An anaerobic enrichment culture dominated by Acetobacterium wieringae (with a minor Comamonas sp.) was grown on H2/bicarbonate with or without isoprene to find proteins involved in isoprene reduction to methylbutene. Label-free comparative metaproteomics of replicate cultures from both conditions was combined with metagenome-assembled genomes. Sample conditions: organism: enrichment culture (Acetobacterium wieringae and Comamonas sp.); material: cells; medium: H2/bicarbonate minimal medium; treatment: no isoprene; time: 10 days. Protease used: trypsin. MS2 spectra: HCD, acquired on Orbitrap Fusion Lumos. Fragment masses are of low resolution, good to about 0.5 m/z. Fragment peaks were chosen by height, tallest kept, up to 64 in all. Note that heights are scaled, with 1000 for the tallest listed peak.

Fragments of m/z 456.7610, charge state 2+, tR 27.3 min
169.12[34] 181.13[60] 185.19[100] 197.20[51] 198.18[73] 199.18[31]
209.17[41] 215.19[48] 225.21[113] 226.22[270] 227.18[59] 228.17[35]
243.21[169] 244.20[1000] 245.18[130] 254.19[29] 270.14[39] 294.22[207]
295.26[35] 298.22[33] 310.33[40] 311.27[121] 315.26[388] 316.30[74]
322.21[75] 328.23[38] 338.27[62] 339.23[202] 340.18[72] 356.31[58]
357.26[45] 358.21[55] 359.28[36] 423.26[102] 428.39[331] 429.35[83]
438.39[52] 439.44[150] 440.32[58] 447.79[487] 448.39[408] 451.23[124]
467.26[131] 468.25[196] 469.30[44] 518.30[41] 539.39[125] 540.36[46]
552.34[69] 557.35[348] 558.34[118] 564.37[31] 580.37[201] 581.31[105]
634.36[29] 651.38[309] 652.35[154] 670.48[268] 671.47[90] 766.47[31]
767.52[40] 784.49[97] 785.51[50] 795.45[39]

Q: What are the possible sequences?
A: QNLELAPK (0.99)

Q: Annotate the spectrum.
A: 244.20 = y2 | 447.79 = precursor-H2O²⁺ | 315.26 = y3 | 557.35 = y5 | 428.39 = y4 | 651.38 = b6-H2O | 226.22 = y2-H2O or b2-NH3 | 670.48 = y6 | 339.23 = b3-NH3 | 580.37 = b5-H2O | 468.25 = b4-NH3 | 243.21 = b2 | 467.26 = b4-H2O | 539.39 = y5-H2O | 558.34 = y5 iso1 | 225.21 = b2-H2O | 784.49 = y7 | 671.47 = y6 iso1 | 429.35 = y4 iso1 | 338.27 = b3-H2O | 356.31 = b3 | 785.51 = y7 iso1 | 215.19 = a2 | 469.30 = b4-NH3 iso1 | 767.52 = y7-NH3 | 328.23 = a3 | 298.22 = y3-NH3

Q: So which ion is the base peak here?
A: m/z 244.20 is labelled y2, which refers to the last 2 residues (PK), charge 1+.

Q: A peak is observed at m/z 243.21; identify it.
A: That peak, m/z 243.21, is b2: the first 2 residues (QN), charge 1+.

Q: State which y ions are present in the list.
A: y2, y3, y4, y5, y6 and y7.

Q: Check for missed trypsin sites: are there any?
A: None.